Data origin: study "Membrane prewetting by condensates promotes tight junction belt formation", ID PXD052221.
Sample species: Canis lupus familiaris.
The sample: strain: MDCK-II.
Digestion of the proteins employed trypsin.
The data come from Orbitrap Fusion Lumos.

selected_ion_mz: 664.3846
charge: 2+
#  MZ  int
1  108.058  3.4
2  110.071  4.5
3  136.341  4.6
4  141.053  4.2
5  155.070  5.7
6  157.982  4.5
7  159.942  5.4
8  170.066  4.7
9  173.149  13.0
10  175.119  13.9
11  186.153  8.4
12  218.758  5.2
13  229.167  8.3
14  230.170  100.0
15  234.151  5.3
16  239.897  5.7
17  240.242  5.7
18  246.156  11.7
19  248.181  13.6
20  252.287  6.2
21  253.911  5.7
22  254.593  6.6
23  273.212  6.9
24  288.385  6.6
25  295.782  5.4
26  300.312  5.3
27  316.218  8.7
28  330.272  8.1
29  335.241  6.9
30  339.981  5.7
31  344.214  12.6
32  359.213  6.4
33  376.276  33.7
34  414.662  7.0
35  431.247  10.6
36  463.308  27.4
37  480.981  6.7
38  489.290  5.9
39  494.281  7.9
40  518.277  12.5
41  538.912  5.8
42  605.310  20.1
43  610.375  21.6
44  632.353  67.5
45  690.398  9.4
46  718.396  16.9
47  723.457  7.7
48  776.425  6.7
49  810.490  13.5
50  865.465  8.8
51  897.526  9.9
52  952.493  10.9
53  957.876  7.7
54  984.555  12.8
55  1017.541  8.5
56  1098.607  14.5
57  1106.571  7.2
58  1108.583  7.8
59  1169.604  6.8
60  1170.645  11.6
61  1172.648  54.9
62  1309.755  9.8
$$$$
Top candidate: (+229.16)-NSSSLFSK(+229.16)
Match confidence: 0.99
Lower-ranked matches: none
Mods: a TMT 6/10/11-plex tag on the N-terminus and a TMT 6/10/11-plex tag on K8
Elemental formula: C53[13C]8H100N12[15N]2O18
Calculated mass: 1326.7549 Da
Share of listed intensity explained: 44%
Bonds covered: 7 of 7
Organism: Canis lupus
Neutral mass: 1326.755 Da
Residues the ladder does not order: none
Peak assignments:
mz,ion
230.170,tag ion
376.276,y1
463.308,y2
610.375,y3
605.310,b4
718.396,b5
810.490,y5
984.555,y7
344.214,b1
518.277,b3
952.493,b7
431.247,b2
897.526,y6
690.398,a5
865.465,b6
316.218,a1
723.457,y4